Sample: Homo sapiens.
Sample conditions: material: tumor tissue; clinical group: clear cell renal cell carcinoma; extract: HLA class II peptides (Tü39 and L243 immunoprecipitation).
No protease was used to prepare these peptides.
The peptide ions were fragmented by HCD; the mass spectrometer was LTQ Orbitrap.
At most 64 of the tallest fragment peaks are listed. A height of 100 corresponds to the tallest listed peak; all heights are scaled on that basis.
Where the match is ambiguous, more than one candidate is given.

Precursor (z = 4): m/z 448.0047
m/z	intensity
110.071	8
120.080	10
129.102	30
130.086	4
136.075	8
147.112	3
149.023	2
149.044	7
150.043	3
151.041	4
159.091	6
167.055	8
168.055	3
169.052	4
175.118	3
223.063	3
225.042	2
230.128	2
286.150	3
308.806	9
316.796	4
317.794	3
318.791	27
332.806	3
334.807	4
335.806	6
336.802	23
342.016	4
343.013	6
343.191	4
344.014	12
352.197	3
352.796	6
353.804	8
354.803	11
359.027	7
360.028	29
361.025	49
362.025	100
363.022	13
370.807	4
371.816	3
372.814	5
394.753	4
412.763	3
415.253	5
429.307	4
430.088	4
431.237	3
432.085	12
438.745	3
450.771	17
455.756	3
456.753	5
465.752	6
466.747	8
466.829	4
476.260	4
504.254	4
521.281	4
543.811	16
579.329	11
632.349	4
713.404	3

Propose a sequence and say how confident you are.
ERAFKAWAVARLSQR
Confidence: 0.99

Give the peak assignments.
175.118 y1
415.253 y7(2+)
450.771 y8(2+)
543.811 y9(2+)
579.329 y10(2+)
286.150 b2
504.254 b4
632.349 b5
352.197 b6(2+)
713.404 y6-17
343.191 b6-18(2+)
521.281 b9-18(2+)
476.260 a4
120.080 imm. F
159.091 imm. W